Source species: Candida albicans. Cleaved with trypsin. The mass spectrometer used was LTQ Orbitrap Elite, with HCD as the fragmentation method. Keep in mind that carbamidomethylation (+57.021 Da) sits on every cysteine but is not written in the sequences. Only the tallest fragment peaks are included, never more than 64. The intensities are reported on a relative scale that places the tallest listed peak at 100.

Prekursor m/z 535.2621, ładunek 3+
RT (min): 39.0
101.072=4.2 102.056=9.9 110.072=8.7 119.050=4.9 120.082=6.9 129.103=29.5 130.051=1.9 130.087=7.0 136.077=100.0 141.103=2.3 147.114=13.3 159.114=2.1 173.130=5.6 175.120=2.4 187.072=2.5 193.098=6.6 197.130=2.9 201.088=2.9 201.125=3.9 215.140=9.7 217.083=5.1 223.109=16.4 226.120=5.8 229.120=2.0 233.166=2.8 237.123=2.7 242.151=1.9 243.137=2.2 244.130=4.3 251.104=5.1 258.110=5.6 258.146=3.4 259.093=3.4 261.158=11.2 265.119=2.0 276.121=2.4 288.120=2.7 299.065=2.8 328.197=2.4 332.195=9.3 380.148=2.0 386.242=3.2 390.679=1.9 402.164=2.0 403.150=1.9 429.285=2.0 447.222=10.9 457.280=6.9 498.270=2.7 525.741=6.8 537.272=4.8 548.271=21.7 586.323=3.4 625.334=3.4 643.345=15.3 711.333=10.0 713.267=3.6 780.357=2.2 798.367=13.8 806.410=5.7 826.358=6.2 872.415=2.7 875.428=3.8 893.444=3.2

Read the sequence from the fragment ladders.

For precursor m/z 535.2621 and charge 3+: neutral mass 1602.764 Da.

y series read C-terminus first; origin at water plus a proton (19.018):
y1 147.114: +128.096 = K
y2 261.158: +114.044 = N
y3 332.195: +71.037 = A
y4 447.222: +115.027 = D
y5 548.271: +101.049 = T
y6 711.333: +163.062 = Y
y7 798.367: +87.034 = S
End of the y ladder to MH+: 805.40 = a gap that this step does not resolve

From the N-terminus, the b series, with one proton (1.007) as its origin:
b(n) 386.242: +385.235 = a gap that this step does not resolve
b(n) 457.280: +71.038 = A
b(n) 586.323: +129.043 = E
b(n) 643.345: +57.022 = G
b(n) 806.410: +163.065 = Y
b(n) 893.444: +87.034 = S

That gives {385.235}AEGYSYTDANK; these steps do not settle the rest.

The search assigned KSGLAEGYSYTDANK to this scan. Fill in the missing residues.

385.235 = KSGL (calculated 385.233)
The whole peptide comes to 1602.753 Da, against 1602.764 measured.

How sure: 99%
Fragment matches: 102.056 = E immonium, 129.103 = y1-H2O, 130.087 = y1-NH3, 136.077 = Y immonium, 147.114 = y1, 187.072 = internal EG, 201.088 = internal AE, 217.083 = internal TD, 223.109 = internal YS-CO, 237.123 = internal YT-CO, 242.151 = internal GLA, 244.130 = y2-NH3, 251.104 = internal YS, 258.110 = internal AEG, 258.146 = internal SGL, 261.158 = y2, 265.119 = internal YT, 288.120 = internal TDA, 332.195 = y3, 380.148 = internal YTD, 386.242 = b4, 390.679 = y7-H2O^2, 402.164 = internal TDAN, 429.285 = a5, 447.222 = y4, 457.280 = b5, 548.271 = y5, 586.323 = b6, 625.334 = b7-H2O, 643.345 = b7, 711.333 = y6, 780.357 = y7-H2O, 798.367 = y7, 806.410 = b8, 875.428 = b9-H2O, 893.444 = b9